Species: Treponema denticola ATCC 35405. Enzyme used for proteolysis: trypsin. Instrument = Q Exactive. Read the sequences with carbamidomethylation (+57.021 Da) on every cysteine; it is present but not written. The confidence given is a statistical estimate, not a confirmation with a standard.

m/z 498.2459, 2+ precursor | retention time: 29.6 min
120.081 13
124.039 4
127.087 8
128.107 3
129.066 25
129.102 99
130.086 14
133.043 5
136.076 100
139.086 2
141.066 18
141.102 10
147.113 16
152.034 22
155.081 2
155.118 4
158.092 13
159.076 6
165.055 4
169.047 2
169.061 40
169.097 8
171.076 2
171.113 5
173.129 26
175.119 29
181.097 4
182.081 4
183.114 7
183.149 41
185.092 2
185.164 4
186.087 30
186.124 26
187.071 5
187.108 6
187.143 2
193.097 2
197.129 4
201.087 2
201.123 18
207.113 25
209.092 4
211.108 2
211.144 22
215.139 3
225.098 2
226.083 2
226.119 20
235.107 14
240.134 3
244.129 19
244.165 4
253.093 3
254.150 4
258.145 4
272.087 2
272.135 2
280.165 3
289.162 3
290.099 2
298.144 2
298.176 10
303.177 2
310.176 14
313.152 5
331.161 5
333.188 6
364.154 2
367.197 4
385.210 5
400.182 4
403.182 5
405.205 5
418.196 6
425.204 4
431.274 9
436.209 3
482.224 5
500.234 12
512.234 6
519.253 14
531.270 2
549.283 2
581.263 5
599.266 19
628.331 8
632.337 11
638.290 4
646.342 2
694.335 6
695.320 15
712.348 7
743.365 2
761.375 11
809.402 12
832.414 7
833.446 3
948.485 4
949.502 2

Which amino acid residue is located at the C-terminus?
R (arginine).

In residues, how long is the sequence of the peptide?
Its length is 9 residues.

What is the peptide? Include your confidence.
YAELGESAR [0.99]

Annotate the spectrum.
| m/z | ion |
|---|---|
| 136.076 | immonium Y |
| 158.092 | y1-NH3 |
| 175.119 | y1 |
| 207.113 | a2 |
| 235.107 | b2 |
| 333.188 | y3 |
| 364.154 | b3 |
| 519.253 | y5 |
| 632.337 | y6 |
| 743.365 | y7-H2O |
| 761.375 | y7 |
| 832.414 | y8 |

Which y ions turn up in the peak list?
y1, y3, y5, y6, y7 and y8.

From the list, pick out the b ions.
b2 and b3.